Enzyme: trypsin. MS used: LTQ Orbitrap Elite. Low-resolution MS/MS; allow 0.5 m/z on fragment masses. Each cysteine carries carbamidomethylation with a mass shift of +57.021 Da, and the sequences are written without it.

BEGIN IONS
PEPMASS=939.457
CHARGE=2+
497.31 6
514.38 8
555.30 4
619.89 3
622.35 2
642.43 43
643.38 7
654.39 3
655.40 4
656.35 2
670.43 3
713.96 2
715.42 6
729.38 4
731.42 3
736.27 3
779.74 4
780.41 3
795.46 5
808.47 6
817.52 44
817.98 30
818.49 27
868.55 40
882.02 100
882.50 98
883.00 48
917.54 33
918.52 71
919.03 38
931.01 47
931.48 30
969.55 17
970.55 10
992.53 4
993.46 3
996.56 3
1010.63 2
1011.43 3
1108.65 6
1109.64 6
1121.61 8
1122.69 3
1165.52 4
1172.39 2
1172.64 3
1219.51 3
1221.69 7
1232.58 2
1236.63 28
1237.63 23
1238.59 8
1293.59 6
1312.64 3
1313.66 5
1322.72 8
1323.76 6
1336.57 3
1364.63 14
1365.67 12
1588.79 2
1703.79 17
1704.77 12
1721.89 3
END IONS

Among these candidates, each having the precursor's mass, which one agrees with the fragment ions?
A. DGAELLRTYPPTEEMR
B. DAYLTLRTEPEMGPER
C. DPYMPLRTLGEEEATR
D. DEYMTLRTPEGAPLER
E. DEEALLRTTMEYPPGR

D, which is DEYMTLRTPEGAPLER. Matched b and y ions stand at 3 for A, 2 for B, 2 for C, 16 for D and 3 for E.

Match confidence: 0.99
Fragment annotation:
| m/z | ion |
|---|---|
| 497.31 | y4-NH3 |
| 514.38 | y4 |
| 619.89 | y11++ |
| 622.35 | b5-H2O |
| 642.43 | y6 |
| 643.38 | y6 M+1 |
| 670.43 | y12++ |
| 817.52 | y14++ |
| 868.55 | y8 |
| 882.02 | y15++ |
| 969.55 | y9 |
| 970.55 | y9 M+1 |
| 992.53 | b8-H2O |
| 1010.63 | b8 |
| 1108.65 | y10-NH3 |
| 1219.51 | b10-NH3 |
| 1221.69 | y11-NH3 |
| 1236.63 | b10 |
| 1237.63 | b10 M+1 |
| 1293.59 | b11 |
| 1322.72 | y12-NH3 |
| 1323.76 | y12-NH3 M+1 |
| 1364.63 | b12 |
| 1365.67 | b12 M+1 |
| 1703.79 | b15 |
| 1704.77 | b15 M+1 |